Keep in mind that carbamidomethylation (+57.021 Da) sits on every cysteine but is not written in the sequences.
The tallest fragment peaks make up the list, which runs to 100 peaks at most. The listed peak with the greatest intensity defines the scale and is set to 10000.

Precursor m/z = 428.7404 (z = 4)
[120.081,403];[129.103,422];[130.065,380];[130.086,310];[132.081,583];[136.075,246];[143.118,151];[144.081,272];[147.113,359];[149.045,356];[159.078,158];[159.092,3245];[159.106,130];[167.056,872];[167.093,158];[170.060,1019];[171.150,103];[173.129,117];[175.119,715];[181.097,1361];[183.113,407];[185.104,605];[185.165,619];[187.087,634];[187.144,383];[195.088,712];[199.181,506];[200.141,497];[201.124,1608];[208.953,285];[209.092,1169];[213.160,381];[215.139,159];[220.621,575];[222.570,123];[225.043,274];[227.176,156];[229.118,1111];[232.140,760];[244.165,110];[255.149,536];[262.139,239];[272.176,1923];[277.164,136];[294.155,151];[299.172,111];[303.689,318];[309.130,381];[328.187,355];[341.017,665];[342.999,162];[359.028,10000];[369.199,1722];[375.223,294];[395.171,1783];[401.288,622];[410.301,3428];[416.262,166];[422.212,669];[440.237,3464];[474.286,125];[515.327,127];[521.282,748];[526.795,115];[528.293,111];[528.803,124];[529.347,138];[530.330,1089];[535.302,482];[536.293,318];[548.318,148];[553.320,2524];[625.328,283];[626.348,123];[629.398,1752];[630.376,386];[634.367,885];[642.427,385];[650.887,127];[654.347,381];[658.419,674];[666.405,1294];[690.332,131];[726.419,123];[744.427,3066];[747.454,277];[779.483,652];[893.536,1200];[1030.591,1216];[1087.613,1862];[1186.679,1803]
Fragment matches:
ion	m/z
y1 +R	175.119
y2 +G	232.140
y3 +H	369.199
y3(2+)	185.104
y4 +A	440.237
y4(2+)	220.621
y5 +I	553.320
y5(2+)	277.164
y6 +L	666.405
y7 +L	779.483
y8 +N	893.536
y9 +H	1030.591
y10 +G	1087.613
y11 +V	1186.679
b5	625.328
y5-NH3	536.293
b2-H2O	209.092
b3-H2O	395.171
internal VGH	294.155
internal GHN	309.130
internal GHNL	422.212
immonium W	159.092
Potential peptides:
- EPWIVGHNLLIAHGR: almost certain
Theoretical neutral mass: 1710.9318 Da | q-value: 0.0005 | From protein: beta-glucosidase (SMACR_02293, A0A8S8ZHS7) | Protein positions: 199-213 | Observed mass: 1710.932 Da | Residues whose order the peaks leave open: E1-I4

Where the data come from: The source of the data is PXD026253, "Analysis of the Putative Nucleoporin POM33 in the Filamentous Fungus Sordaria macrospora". Source species: Sordaria macrospora. Sample conditions: material: mycelium; medium: biomalt maize medium (BMM), liquid; time: 3 days growth; extract: anti-TagRFP-T pulldown, in-gel tryptic digest. Protein cleavage by trypsin. The instrument used was Q Exactive HF. Fragment m/z values are singly charged equivalents where a charge could be assigned, and as recorded otherwise.